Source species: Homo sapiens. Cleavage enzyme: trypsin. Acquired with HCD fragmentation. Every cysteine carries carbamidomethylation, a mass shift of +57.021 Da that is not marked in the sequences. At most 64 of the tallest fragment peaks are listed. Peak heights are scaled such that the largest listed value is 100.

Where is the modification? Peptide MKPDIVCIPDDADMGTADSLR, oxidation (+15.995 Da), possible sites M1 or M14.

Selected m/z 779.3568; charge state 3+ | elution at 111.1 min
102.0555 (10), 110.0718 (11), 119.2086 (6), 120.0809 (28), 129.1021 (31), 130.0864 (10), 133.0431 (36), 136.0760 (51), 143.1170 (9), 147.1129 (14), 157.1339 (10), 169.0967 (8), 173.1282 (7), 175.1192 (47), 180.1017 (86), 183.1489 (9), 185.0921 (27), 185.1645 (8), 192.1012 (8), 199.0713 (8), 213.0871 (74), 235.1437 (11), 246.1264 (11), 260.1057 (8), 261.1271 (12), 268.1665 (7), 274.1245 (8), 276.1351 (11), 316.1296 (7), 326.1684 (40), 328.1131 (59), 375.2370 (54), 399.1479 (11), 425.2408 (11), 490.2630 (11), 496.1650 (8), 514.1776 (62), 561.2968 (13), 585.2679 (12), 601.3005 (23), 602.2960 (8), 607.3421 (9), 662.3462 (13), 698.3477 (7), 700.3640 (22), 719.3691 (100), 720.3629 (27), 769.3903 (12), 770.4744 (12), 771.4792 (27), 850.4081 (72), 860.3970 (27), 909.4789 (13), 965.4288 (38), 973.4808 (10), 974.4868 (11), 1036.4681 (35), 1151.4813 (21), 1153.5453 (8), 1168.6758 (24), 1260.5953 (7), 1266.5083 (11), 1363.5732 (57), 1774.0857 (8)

Site: M1. Peptide: M[+15.9949]KPDIVCIPDDADMGTADSLR. Fits M1, not M14: y8 at 850.4081, y9 at 965.4288 and y13 at 1363.5732.

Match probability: 99%
Peaks accounted for:
719.37  y7
850.41  y8
514.18  int. PDDAD
328.11  int. PDD
1363.57  y13
375.24  y3
175.12  y1
326.17  int. PDI
965.43  y9
133.04  imm(C(cam))
1036.47  y10
860.40  b7
601.30  b5
700.36  b6
1151.48  y11
561.30  y5
909.48  b8-CH4SO
662.35  y6
585.27  int. PDIVC
399.15  int. PDDA
490.26  y4
1266.51  y12
974.49  b8 M+1
276.14  b2
425.24  int. PDIV
973.48  b8
698.35  int. PDIVCI